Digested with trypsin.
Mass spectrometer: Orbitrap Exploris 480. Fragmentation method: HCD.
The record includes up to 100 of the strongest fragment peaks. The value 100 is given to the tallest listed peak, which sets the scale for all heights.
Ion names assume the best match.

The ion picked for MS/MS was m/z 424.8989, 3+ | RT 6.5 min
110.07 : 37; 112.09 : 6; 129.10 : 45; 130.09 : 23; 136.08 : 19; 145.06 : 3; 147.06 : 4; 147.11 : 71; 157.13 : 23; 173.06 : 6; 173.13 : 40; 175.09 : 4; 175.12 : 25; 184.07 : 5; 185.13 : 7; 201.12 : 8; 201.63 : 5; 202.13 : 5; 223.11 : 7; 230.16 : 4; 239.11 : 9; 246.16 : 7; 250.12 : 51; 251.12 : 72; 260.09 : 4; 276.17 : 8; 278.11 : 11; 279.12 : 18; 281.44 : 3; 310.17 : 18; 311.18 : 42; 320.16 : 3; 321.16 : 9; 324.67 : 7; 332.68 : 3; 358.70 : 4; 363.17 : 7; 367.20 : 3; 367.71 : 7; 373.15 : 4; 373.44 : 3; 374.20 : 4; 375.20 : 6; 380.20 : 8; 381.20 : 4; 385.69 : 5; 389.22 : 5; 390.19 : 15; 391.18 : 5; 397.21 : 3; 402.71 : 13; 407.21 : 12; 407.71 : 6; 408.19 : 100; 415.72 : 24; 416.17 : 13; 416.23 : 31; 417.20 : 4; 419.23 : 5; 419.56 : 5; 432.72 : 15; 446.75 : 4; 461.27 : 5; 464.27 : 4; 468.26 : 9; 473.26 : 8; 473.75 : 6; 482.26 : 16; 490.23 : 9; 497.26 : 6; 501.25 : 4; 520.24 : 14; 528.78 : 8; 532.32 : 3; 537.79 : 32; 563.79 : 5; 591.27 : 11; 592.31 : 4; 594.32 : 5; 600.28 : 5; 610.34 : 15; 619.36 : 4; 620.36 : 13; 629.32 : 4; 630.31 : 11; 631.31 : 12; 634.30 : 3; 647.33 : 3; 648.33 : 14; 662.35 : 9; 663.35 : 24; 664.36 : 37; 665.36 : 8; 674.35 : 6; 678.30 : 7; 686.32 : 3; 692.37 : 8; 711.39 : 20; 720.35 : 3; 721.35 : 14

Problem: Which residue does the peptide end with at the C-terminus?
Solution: K (lysine).

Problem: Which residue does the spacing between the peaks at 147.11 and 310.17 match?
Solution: The gap is 163.06, which matches tyrosine (Y), residue mass 163.06.

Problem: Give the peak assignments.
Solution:
110.07 → imm. H
112.09 → imm. R-17
129.10 → y1-18
130.09 → y1-17
136.08 → imm. Y
147.11 → y1
310.17 → y2
324.67 → b5-17^2+
397.21 → b6^2+
419.23 → precursor-17^3+
419.56 → precursor-17^3+ iso1
432.72 → b7^2+
473.26 → b8-18^2+
473.75 → b8-17^2+
482.26 → b8^2+
563.79 → b9^2+
647.33 → b5-18
648.33 → b5-17
665.36 → b5

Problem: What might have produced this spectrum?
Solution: HRKDQQAVYK [95%]

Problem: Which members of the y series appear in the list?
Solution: y1 and y2.

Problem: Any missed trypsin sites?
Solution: 2 left uncut: after R2 and K3.

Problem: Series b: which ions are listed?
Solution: b5, b6, b7, b8 and b9.

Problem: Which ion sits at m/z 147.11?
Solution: Peak m/z 147.11 -> y1: the last residue (K), charge 1+.